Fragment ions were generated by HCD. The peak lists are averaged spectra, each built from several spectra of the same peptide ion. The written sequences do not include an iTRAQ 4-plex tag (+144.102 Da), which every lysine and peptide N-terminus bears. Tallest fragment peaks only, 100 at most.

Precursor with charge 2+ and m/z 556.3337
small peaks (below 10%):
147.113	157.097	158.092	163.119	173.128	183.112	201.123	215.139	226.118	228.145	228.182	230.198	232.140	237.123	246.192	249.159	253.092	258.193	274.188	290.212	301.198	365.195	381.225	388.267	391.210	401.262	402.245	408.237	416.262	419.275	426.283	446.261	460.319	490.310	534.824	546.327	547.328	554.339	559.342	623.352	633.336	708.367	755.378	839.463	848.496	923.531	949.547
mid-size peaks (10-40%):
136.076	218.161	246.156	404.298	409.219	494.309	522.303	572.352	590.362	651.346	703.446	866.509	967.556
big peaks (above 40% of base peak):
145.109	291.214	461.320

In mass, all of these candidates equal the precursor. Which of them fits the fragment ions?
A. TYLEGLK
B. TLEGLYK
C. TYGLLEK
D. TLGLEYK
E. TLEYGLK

A - TYLEGLK.

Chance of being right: 99%
Labelled peaks: 291.214 y1+, 404.298 y2+, 461.320 y3+, 590.362 y4+, 703.446 y5+, 866.509 y6+, 246.156 b1+, 409.219 b2+, 522.303 b3+, 651.346 b4+, 708.367 b5+, 274.188 y1-NH3+, 572.352 y4-H2O+, 848.496 y6-H2O+, 391.210 b2-H2O+, 633.336 b4-H2O+, 218.161 a1+, 381.225 a2+, 494.309 a3+, 623.352 a4+, 547.328 prec-H2O++, 136.076 Y immonium, 145.109 tag ion